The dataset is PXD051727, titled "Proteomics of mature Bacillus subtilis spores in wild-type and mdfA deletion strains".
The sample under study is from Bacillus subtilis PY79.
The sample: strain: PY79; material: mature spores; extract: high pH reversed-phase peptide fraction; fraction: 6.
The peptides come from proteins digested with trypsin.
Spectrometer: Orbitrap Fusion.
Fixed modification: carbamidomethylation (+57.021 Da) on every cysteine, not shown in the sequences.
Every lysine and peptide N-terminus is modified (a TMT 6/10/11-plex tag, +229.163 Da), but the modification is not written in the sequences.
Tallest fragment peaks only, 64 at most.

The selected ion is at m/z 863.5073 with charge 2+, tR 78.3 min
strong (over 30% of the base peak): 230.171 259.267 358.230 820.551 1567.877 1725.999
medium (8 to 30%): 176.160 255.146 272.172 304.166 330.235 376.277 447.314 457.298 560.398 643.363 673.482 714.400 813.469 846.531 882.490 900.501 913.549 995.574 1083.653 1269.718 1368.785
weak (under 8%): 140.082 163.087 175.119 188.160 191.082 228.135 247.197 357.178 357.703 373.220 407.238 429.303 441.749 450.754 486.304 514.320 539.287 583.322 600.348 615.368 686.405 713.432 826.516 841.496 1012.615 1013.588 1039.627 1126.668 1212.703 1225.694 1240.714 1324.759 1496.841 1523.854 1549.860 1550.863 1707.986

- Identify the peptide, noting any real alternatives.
  QVGEAVSILNLTPR, confident

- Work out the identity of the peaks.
  175.119 → y_1
228.135 → int LN
230.171 → whole tag
255.146 → y_2-NH3
272.172 → y_2
330.235 → a_1
357.178 → int VGEA
358.230 → b_1
373.220 → y_3
429.303 → a_2
457.298 → b_2
486.304 → y_4
514.320 → b_3
583.322 → y_5-NH3
600.348 → y_5
615.368 → a_4
643.363 → b_4
686.405 → a_5
713.432 → y_6
714.400 → b_5
813.469 → b_6
826.516 → y_7
882.490 → b_7-H2O
900.501 → b_7
913.549 → y_8
995.574 → b_8-H2O
1012.615 → y_9
1013.588 → b_8
1083.653 → y_10
1126.668 → b_9
1212.703 → y_11
1240.714 → b_10
1269.718 → y_12
1368.785 → y_13
1725.999 → parent